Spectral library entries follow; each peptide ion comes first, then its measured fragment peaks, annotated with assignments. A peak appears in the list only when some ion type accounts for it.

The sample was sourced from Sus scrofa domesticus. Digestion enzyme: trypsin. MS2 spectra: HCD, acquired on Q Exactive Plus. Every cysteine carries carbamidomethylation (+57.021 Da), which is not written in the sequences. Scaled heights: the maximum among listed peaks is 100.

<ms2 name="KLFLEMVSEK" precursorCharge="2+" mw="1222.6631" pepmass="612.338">
<mz>101.11 102.06 120.08 129.10 130.09 147.11 224.18 225.16 242.19 258.14 363.19 390.20 462.25 576.27 593.30 603.82 722.34 835.42 982.49 1095.57</mz>
<intensity>8 5 32 100 9 21 8 7 17 5 17 6 15 9 9 7 15 15 55 27</intensity>
<ann>"a1" "imm. E" "imm. F" "y1-H2O" "y1-NH3" "y1" "b2-H2O" "b2-NH3" "b2" "y2-H2O" "y3" "FLE internal" "y4" "y5-NH3" "y5" "precursor-NH3^2" "y6" "y7" "y8" "y9"</ann>
</ms2>
ID confidence: 0.99

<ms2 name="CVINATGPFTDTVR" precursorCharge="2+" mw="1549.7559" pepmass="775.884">
<mz>133.04 173.13 175.12 201.12 232.11 260.11 299.17 373.19 375.24 541.24 835.43 892.45 993.50 1064.53 1178.58 1291.65</mz>
<intensity>10 7 10 12 100 65 6 7 7 8 22 27 44 24 43 19</intensity>
<ann>"a1" "TV-CO internal" "y1" "TV internal" "a2" "b2" "INA internal" "b3" "y3" "b5-NH3" "y7" "y8" "y9" "y10" "y11" "y12"</ann>
</ms2>
ID confidence: 0.99

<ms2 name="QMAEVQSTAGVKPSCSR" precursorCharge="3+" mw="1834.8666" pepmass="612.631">
<mz>101.07 102.06 133.04 173.09 175.12 201.09 228.13 232.11 242.10 243.08 260.11 303.64 313.13 314.12 331.14 367.68 428.21 442.17 443.16 481.25 509.21 531.77 575.29 606.27 606.63 630.31 630.80 639.32 669.30 688.85 734.36 744.36 753.37 788.89 833.43 854.41 890.45 961.49 985.43 1062.54 1084.50 1149.57</mz>
<intensity>12 11 4 10 7 59 14 19 12 8 13 5 5 23 7 6 5 7 17 7 5 13 38 100 40 9 32 32 6 47 33 7 11 25 6 5 30 15 13 14 7 19</intensity>
<ann>"a1" "imm. E" "imm. C(cam)" "TA internal" "y1" "AE internal" "VQ internal" "a2" "b2-H2O" "b2-NH3" "b2" "y5^2" "b3-H2O" "b3-NH3" "b3" "y6^2" "AEVQ internal" "b4-H2O" "b4-NH3" "y9^2" "y4" "y10^2" "y11^2" "y5" "precursor-H2O^3" "y12-H2O^2" "y12-NH3^2" "y12^2" "b6-H2O" "y13^2" "y6" "y14-H2O^2" "y14^2" "y15^2" "y7" "y16^2" "y8" "y9" "b10-H2O" "y10" "b11-H2O" "y11"</ann>
</ms2>
ID confidence: 0.99

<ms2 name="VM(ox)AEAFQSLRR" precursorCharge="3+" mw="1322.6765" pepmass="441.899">
<mz>102.06 112.09 120.08 173.09 175.12 183.08 183.11 191.08 201.09 219.08 219.11 247.11 272.12 318.15 330.20 403.73 420.57 427.28 430.74 439.25 454.23 494.77 503.77 514.31 530.29 530.78 531.33 539.29 580.81 603.80 612.81 642.37 659.39 789.44 860.47 989.52</mz>
<intensity>3 3 9 6 19 2 12 3 9 2 2 10 6 2 2 5 13 2 2 27 2 4 16 6 3 2 2 100 53 2 24 6 2 5 6 2</intensity>
<ann>"imm. E" "imm. R-NH3" "imm. F" "AE-CO internal" "y1" "AE-H2O internal" "b2-CH4SO" "M(ox)A-CO internal" "AE internal" "M(ox)A internal" "a2" "b2" "AEA internal" "b3" "y5^2" "y6^2" "precursor-CH4SO^3" "y3-NH3" "y7-NH3^2" "y7^2" "b5-CH4SO" "y8-H2O^2" "y8^2" "y4-NH3" "y9-H2O^2" "y9-NH3^2" "y4" "y9^2" "y10-CH4SO^2" "y10-H2O^2" "y10^2" "y5-NH3" "y5" "y6-NH3" "y7-NH3" "y8-NH3"</ann>
</ms2>
ID confidence: 0.99